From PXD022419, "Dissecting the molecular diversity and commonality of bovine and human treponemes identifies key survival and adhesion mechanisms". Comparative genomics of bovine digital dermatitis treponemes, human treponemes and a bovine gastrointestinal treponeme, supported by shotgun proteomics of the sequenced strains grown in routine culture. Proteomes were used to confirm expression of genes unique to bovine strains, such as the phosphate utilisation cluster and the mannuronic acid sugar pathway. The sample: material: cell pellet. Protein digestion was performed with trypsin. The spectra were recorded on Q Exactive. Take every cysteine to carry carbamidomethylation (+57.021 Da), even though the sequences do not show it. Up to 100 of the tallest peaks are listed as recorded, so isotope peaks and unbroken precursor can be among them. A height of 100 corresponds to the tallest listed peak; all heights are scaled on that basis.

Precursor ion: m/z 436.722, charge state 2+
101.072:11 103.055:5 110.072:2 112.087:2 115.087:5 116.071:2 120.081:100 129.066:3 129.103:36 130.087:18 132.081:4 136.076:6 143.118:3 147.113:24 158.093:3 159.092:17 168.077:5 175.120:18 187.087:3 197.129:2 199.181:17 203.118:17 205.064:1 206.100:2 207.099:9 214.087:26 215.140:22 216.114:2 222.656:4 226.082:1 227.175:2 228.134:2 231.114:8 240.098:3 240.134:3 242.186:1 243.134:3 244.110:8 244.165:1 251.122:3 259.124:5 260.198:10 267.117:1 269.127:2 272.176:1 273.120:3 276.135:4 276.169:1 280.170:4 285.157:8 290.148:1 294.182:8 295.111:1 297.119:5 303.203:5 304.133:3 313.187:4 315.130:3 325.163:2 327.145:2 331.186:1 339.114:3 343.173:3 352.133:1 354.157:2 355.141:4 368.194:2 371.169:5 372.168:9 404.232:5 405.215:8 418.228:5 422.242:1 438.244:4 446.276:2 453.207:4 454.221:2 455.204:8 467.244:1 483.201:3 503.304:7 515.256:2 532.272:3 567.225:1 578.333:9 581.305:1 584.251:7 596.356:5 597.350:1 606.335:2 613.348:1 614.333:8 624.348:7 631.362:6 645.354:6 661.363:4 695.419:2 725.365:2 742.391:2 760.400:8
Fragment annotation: y1 +K = 147.113 | y2 +F = 294.182 | y3 +Q = 422.242 | y5 +GV = 578.333 | y6 +M(ox) = 725.365 | b2 +FM(ox) = 295.111 | b3 +G = 352.133 | y1-H2O = 129.103 | y1-NH3 = 130.087 | y2-H2O = 276.169 | y3-H2O = 404.232 | y3-NH3 = 405.215 | y6-CH4SO = 661.363 | b2-CH4SO = 231.114 | a2 = 267.117 | int GVQ = 285.157 | int M(ox)GV = 304.133 | imm(Q) = 101.072 | imm(F) = 120.081
Best hit: FM(ox)GVQFK
Confidence: 0.99
Modifications: oxidation on M2; Chemical formula: C41H61N9O10S; Bonds covered: 6 of 6; Residues the ladder does not order: none